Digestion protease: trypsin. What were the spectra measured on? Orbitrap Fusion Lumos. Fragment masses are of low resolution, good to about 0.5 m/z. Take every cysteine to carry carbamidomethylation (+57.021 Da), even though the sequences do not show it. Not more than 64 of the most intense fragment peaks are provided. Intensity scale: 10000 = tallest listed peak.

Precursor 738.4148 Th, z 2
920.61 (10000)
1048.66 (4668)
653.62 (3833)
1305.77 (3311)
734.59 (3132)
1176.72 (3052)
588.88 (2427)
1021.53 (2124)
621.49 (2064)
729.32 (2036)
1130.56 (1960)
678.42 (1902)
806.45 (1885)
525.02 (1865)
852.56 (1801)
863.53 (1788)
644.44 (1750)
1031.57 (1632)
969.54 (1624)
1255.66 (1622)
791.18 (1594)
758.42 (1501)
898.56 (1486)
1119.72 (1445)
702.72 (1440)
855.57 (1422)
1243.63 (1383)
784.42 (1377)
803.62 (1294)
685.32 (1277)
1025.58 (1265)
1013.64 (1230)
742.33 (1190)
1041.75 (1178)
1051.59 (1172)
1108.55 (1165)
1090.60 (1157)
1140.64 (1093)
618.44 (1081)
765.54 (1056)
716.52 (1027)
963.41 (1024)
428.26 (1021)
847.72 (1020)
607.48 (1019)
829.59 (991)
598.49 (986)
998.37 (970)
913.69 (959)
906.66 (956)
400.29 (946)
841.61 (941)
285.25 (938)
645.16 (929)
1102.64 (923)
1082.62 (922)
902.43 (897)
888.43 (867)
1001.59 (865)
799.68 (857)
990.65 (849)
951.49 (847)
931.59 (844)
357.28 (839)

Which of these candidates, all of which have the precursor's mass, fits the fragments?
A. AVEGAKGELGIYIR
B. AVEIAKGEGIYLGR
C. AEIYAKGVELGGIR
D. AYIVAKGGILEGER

A fits best. The number of matched b and y ions is 17 for A, 9 for B, 3 for C and 3 for D.

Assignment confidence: 0.99
Marked peaks: b4 (357.28), a5 (400.29), b5 (428.26), y9(2+) (525.02), y11(2+) (588.88), y5 (621.49), y12(2+) (653.62), y6-H2O (716.52), p-H2O(2+) (729.32), y6 (734.59), b8 (742.33), b9 (855.57), y7 (863.53), y8 (920.61), b11 (1025.58), y9 (1048.66), y10-NH3 (1102.64), y10 (1119.72), y11 (1176.72), y12 (1305.77)